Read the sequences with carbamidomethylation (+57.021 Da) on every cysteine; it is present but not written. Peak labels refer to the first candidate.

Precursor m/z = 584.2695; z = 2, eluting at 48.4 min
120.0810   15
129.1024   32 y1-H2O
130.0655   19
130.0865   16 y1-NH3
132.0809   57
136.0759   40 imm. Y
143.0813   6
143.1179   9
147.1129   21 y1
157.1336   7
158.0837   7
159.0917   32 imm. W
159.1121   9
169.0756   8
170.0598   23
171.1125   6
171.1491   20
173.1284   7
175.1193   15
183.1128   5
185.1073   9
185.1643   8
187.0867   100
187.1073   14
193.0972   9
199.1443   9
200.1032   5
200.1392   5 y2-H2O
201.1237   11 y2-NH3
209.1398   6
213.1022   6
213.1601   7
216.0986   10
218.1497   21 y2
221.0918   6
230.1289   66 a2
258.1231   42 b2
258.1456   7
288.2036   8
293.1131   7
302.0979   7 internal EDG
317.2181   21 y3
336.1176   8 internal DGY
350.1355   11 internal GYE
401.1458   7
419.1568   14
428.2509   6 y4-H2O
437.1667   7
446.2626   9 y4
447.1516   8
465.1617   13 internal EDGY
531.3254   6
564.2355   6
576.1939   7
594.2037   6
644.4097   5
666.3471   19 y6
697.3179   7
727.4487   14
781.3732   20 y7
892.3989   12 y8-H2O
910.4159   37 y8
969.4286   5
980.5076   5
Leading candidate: AWEDGYEVAK - confident, 99%
Calculated monoisotopic mass: 1166.5244 Da; Precursor error: +0.0 ppm; Bonds covered: 7 of 9; Order taken from the database: A1-W2, G5-Y6

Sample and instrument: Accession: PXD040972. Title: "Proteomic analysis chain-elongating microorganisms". Sample conditions: organism: Clostridium kluyveri-dominated enrichment culture; material: cell pellet; medium: mineral medium. Protein cleavage by trypsin. MS instrument: Q Exactive | fragmentation: HCD.